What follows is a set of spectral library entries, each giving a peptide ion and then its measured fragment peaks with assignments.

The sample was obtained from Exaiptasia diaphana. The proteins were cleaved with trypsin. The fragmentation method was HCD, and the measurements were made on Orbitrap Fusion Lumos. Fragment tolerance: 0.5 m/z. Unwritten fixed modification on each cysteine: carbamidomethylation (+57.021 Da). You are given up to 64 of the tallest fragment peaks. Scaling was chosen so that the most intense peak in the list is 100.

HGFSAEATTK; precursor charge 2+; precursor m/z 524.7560
110.3 30
129.1 100 y(1)-H2O
130.2 31
136.1 18
143.1 22
147.2 46 y(1)
171.2 15
173.1 18
175.1 19
185.2 12
195.1 55 b(2)
204.2 12
247.1 33
248.2 31
324.2 13 b(3)-H2O
342.2 20 b(3)
368.7 18
386.2 12
392.4 17
401.3 12
402.3 14
420.3 22 y(4)
421.3 15
423.4 14
431.4 14
442.6 15
444.3 13
449.1 14
450.2 13
453.6 12
457.4 12
460.1 12
462.5 13
464.0 12
466.4 13
468.3 12
471.8 20
475.6 20
477.4 13
481.5 12
483.3 18
485.4 19
492.3 15
493.4 23
500.5 13
502.6 12
506.0 12
507.1 30
513.6 12
516.1 85 precursor-H2O^2+
518.5 17
629.4 22 b(6)
630.4 16
664.4 13
700.4 18 b(7)
707.5 23 y(7)
783.4 16 b(8)-H2O
801.5 30 b(8)
802.5 12 b(8) 13C
849.5 16
854.5 29 y(8)
855.5 17 y(8) 13C
911.5 68 y(9)
912.5 35 y(9) 13C
Confidence: 0.99

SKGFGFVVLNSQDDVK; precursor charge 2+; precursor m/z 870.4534
120.1 15 F immonium
129.1 100 y(1)-H2O
130.1 23
136.1 13
138.1 17
147.1 24 y(1)
159.1 13
171.2 14
185.1 17
199.2 17 b(2)-NH3
200.2 16
216.2 31 b(2)
228.2 13 y(2)-H2O
240.1 14
243.2 18
246.2 27 y(2)
258.1 15
273.2 16 b(3)
300.2 24
311.2 15
312.1 14
313.2 15
314.2 17
361.3 31 y(3)
369.2 19
371.2 15
372.2 13
381.2 15
385.2 17
387.2 15
392.3 13 a(4)
440.3 15
442.3 17
476.3 13 y(4)
481.3 13
482.3 18
508.4 13
526.4 15
542.3 18
624.4 17 b(6)
686.4 15
691.4 23 y(6)
695.4 14 a(7)
723.5 23 b(7)
724.5 15
740.4 13
757.4 13
773.4 20
805.5 32 y(7)
806.4 16 y(7) 13C
807.4 21
853.5 13
872.5 13
888.5 31
918.5 37 y(8)
919.5 20 y(8) 13C
1001.5 18
1017.6 43 y(9)
1018.5 31 y(9) 13C
1116.6 27 y(10)
1117.7 20 y(10) 13C
1243.6 14
1320.7 21 y(12)
1321.7 15 y(12) 13C
Confidence: 0.99

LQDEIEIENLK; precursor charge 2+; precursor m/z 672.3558
120.1 50
129.1 100 y(1)-H2O
130.1 30
131.1 58
136.0 37
143.1 22
147.0 28 y(1)
158.1 23
159.1 19
171.2 18
185.2 18
186.1 21
187.1 54
199.1 21
200.1 54
201.1 50
215.1 39
225.1 20 b(2)-NH3
226.1 19
228.1 25
229.1 24
242.2 39 b(2)
243.1 38
244.2 59
344.1 24
357.1 31 b(3)
372.2 25
374.2 20 y(3)
375.5 18
430.4 25
431.2 22
468.2 17 b(4)-H2O
469.3 47 b(4)-NH3
486.2 23 b(4)
487.3 28
493.2 25
503.2 19 y(4)
515.5 24
529.2 20
551.6 18
554.4 18
568.3 24
600.4 19
607.4 31
616.4 35 y(5)
654.4 20
660.0 17
698.6 21
706.7 18
745.4 42 y(6)
785.6 19
787.3 17
797.7 18
805.6 17
858.6 23 y(7)
869.8 18
870.4 22
871.5 22
886.4 17
987.6 28 y(8)
1102.6 88 y(9)
1103.6 39 y(9) 13C
1213.6 18 y(10)-NH3
1231.7 23
Confidence: 0.99

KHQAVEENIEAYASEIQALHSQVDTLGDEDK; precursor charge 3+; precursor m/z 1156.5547
126.1 64
129.1 80 y(1)-H2O
136.1 35 Y immonium
147.2 34 y(1)
204.1 48
231.2 82
258.1 46
262.1 35 y(2)
266.1 84 b(2)
294.2 35
311.3 49
373.2 56
376.3 41 b(3)-H2O
506.2 34 y(4)
514.3 37
557.4 37
563.3 81 y(5)
564.4 52
617.3 35
676.4 38 y(6)
693.5 38 b(6)
735.6 33
742.5 45 b(13)^2+
764.5 54
777.4 96 y(7)
836.5 35
850.6 67 b(15)^2+
877.3 37
879.5 37
885.2 36 y(16)^2+
892.4 58 y(8)
895.4 34
936.5 38 b(8)
991.5 56 y(9)
998.2 33
1001.5 37
1007.3 63
1028.2 36
1031.7 35
1049.6 73 b(9)
1070.9 46
1102.7 68
1114.3 100
1119.6 50 y(10)
1120.6 33 y(10) 13C
1122.8 46
1125.0 34
1132.0 52
1138.7 45
1145.7 42 y(21)^2+
1146.7 33
1147.6 41
1150.7 74 precursor-H2O^3+
1178.7 50 b(10)
1206.5 87 y(11)
1207.6 56 y(11) 13C
1210.0 36 y(22)^2+
1249.6 60 b(11)
1266.7 34 y(23)^2+
1301.8 42
1326.4 46
1343.7 70 y(12)
1344.6 38 y(12) 13C
1345.8 33
Confidence: 0.99